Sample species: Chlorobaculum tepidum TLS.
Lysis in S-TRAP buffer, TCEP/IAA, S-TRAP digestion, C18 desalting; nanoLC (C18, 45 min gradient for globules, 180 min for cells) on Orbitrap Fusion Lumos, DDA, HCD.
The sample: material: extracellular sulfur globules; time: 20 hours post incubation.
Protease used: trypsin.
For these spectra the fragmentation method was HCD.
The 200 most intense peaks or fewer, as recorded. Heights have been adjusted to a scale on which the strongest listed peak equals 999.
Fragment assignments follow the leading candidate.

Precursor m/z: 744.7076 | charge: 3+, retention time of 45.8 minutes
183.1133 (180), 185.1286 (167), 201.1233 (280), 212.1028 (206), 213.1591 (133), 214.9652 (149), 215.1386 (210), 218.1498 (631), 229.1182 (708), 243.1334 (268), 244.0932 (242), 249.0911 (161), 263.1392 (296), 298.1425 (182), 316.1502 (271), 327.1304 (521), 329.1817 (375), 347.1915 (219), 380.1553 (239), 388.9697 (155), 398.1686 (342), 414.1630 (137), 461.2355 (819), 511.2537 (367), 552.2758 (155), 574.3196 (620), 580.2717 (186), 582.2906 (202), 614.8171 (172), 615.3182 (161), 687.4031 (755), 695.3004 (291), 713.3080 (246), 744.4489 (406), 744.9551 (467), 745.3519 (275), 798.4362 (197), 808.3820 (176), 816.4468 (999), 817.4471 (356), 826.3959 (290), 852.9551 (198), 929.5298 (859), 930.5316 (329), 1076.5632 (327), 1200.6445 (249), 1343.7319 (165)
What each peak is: 218.1498 = y2 | 347.1915 = y3 | 461.2355 = y4 | 574.3196 = y5 | 687.4031 = y6 | 816.4468 = y7 | 929.5298 = y8 | 1076.5632 = y9 | 229.1182 = b2 | 316.1502 = b3 | 713.3080 = b8 | 826.3959 = b9 | 329.1817 = y3-H2O | 798.4362 = y7-H2O | 1200.6445 = y11-CH4SO | 298.1425 = b3-H2O | 695.3004 = b8-H2O | 808.3820 = b9-H2O | 201.1233 = a2 | 185.1286 = internal AL | 212.1028 = internal PGG | 215.1386 = internal LE-CO | 243.1334 = internal LE | 244.0932 = internal NE | 249.0911 = internal TM(ox) | 327.1304 = internal PGGD | 398.1686 = internal PGGDA | 511.2537 = internal PGGDAL | 817.4471 = y7 13C | 930.5316 = y8 13C
Peptide: IDSPGGDALAASTM(ox)LELLNEAK
Chance of being right: 99%
Theoretical neutral mass: 2231.0991 Da
Mass error: +0.8 ppm
Explained intensity: 76%
Bond coverage: 12 of 21
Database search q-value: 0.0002
Source protein: Protease IV (sppA, Q8KBY8)
Location: 348-369
Species: Chlorobaculum tepidum
Order not fixed by the main ion series: I1-D2, P4-A8, A10-T13, A21-K22